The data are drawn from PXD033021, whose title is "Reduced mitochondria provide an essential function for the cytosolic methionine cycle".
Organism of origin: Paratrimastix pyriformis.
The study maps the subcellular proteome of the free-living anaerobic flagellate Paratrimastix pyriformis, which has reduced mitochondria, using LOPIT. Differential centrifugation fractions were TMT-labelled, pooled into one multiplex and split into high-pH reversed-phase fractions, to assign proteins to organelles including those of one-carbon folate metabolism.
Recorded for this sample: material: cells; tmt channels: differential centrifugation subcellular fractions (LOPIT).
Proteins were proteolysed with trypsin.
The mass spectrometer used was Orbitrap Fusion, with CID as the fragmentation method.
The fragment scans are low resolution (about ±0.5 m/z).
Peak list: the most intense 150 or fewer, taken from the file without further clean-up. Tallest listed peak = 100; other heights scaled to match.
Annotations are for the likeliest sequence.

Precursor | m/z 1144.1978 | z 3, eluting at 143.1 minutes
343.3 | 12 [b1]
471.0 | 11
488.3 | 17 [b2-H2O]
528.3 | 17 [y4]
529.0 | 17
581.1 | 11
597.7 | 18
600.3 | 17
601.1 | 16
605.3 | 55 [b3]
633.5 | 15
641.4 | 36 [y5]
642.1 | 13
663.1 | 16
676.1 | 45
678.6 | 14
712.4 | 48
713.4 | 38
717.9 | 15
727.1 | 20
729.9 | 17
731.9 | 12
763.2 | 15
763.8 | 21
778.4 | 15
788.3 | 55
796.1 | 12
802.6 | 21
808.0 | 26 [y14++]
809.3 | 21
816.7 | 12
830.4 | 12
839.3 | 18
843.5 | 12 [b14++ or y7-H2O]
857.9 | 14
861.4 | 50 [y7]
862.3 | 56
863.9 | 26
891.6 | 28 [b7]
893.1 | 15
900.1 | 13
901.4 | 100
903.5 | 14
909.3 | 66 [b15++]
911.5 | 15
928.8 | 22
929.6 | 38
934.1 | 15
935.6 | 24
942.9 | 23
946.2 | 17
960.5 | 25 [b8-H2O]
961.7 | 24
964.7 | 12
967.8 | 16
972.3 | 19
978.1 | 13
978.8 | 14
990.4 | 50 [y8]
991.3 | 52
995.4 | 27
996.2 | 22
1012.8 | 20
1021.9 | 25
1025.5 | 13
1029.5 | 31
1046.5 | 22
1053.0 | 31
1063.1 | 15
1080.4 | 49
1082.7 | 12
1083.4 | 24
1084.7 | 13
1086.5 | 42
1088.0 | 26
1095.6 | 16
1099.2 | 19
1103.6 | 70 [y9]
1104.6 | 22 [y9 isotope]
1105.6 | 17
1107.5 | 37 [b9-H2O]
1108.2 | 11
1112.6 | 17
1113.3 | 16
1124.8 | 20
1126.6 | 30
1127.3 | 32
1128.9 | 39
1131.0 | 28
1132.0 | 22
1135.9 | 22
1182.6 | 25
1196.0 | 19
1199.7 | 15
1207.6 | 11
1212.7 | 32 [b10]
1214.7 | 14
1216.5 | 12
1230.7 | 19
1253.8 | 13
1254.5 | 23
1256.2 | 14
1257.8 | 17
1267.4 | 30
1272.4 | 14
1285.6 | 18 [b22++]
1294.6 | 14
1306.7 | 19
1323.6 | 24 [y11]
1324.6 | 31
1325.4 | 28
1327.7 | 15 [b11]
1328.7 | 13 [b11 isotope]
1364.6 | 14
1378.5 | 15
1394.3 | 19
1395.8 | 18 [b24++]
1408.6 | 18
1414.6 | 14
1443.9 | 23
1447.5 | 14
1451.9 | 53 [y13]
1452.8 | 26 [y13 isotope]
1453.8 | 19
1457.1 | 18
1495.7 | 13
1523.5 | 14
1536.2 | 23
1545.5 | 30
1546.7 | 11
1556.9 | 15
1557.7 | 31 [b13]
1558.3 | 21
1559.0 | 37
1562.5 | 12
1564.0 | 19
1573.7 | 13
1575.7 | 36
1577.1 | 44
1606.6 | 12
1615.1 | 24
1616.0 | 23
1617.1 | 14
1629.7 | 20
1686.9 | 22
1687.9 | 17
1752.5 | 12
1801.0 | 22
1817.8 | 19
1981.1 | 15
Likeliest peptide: (tmt)-LYVASGASFSDDDQMYGAGYIEGYLTHDR
Est. probability: 99%
Molecular formula: C149[13C]4H221N36[15N]O51S | Theoretical neutral mass: 3429.5662 Da | Bond coverage: 14 of 28 | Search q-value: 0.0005 | Protein match: Phospholipase B-like (PAPYR_2975, A0ABQ8UNI6) | Residues: 59-87 | Protein's organism: Paratrimastix pyriformis | Neutral mass: 3429.572 Da